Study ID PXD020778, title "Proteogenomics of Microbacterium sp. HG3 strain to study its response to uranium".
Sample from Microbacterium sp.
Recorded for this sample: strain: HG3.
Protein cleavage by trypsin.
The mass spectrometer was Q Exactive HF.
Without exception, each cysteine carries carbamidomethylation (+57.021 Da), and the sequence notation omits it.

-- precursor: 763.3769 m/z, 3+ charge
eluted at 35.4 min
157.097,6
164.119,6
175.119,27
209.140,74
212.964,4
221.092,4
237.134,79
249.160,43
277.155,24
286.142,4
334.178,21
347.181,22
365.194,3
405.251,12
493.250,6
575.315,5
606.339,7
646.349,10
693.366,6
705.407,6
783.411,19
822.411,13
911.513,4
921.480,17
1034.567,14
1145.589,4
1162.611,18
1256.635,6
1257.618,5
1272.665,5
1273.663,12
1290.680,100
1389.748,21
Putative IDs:
#1 LYGVEAAGDGVDTEKHAASIER | 90%
Formula: C97H154N28O36
Theoretical neutral mass: 2287.1081 Da
Error: +0.4 ppm
Matched intensity: 27%
Backbone bonds with an ion: 8 of 21
Source protein: Tryptophan synthase beta chain (trpB, A0AAJ5VEG7)
Location: 255-276
Neutral mass: 2287.109 Da
Residues the ladder does not order: L1-Y2, V4-V11, D12-E14, A18-E21
Assignments:
* 175.119 = y1+
* 575.315 = y5+
* 646.349 = y6+
* 783.411 = y7+
* 911.513 = y8+
* 1256.635 = y11+
* 277.155 = b2+
* 334.178 = b3+
* 249.160 = a2+
* 286.142 = internal-GVE
Apparently also in the isolation window: HVQQLVEQNYLR (2+, m/z 763.91): b2+ 237.134, b3+ 365.194, b4+ 493.250, b5+ 606.339, y5+ 693.366, b6+ 705.407, y6+ 822.411, y7+ 921.480, y8+ 1034.567, y10+ 1290.680, y11+ 1389.748